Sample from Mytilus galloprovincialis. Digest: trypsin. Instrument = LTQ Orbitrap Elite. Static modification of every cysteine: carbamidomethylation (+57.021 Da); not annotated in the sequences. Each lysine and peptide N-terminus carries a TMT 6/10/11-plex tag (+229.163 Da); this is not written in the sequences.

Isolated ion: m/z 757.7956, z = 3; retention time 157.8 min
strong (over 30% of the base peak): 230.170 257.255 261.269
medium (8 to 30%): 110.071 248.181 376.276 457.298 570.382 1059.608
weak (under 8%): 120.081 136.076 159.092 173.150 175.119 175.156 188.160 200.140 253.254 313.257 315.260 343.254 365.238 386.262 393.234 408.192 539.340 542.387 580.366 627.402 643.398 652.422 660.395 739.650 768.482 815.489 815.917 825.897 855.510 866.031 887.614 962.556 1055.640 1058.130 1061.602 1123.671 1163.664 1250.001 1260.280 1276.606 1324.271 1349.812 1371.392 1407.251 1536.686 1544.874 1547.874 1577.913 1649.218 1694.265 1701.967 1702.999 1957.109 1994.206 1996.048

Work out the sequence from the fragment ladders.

With m/z 757.7956 and charge 3+, the precursor has a neutral mass of 2270.365 Da.

Beginning at water plus a proton (19.018), read the y ions from the C-terminus:
y1 376.276: +357.258 = K(+229.16)
y2 539.340: +163.064 = Y
y3 652.422: +113.082 = L/I
y4 815.489: +163.067 = Y
y5 962.556: +147.067 = F
y6 1059.608: +97.052 = P
Delta (MH+ - last y): 1211.76 = a gap, not read here

The b ions, taken from the N-terminus, build up from a proton (1.007):
b1 343.254: +342.247 = L/I with the terminal +229.16
b2 457.298: +114.044 = N
b3 570.382: +113.084 = L/I
b5 768.482: +198.100 = a gap, perhaps P + T
b6 855.510: +87.028 = S

Between the cleavages of b 855.510 and y 1059.608, by the precursor mass: 357.26 = K(+229.16)

Putting the steps together: LNL<198.100>SKPFYLYK. This is not a full sequence. Mass does not tell L from I, so L stands for either.

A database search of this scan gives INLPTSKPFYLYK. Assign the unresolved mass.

198.100 Da is PT, whose residues add up to 198.100.
Its calculated mass is 2270.365 Da, and the precursor gives 2270.365.

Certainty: 99%
Interpreted peaks:
mz,ion
120.081,F immonium
136.076,Y immonium
230.170,whole tag
315.260,a1
343.254,b1
376.276,y1
408.192,int(PFY)
457.298,b2
539.340,y2
542.387,a3
570.382,b3
643.398,int(PTSK)
652.422,y3
768.482,b5
815.489,y4
855.510,b6
962.556,y5
1059.608,y6